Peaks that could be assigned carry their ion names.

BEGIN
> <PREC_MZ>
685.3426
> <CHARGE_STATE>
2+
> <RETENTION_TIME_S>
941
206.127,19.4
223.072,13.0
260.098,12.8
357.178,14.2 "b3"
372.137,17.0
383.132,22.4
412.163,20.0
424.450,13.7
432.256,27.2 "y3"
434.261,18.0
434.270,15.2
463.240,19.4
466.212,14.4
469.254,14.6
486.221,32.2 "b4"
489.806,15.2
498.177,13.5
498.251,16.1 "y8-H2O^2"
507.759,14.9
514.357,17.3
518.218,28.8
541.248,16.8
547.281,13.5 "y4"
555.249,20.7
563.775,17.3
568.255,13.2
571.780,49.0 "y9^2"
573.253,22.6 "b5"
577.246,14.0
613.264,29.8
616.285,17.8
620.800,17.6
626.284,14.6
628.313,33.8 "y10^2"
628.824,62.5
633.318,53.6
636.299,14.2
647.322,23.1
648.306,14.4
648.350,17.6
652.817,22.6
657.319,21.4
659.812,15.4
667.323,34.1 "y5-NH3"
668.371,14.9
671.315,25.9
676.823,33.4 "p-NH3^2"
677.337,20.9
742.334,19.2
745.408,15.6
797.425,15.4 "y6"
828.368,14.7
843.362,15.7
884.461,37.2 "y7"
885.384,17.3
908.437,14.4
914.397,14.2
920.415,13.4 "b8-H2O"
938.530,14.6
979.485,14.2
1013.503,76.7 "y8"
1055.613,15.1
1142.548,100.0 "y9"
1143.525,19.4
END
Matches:
  NLEESLHDKER (secure, 99%)
Theoretical neutral mass: 1368.6634 Da; Error: +5.3 ppm; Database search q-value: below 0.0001; Source protein: Liprin-alpha-2 (PPFIA2, O75334); Residues: 507-517; Taxon: Homo sapiens

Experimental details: This one is from Homo sapiens. Sample conditions: material: cerebral cortex; clinical group: chronic traumatic encephalopathy; extract: sarkosyl-insoluble fraction. The proteins were cleaved with trypsin. Data were collected on timsTOF Pro.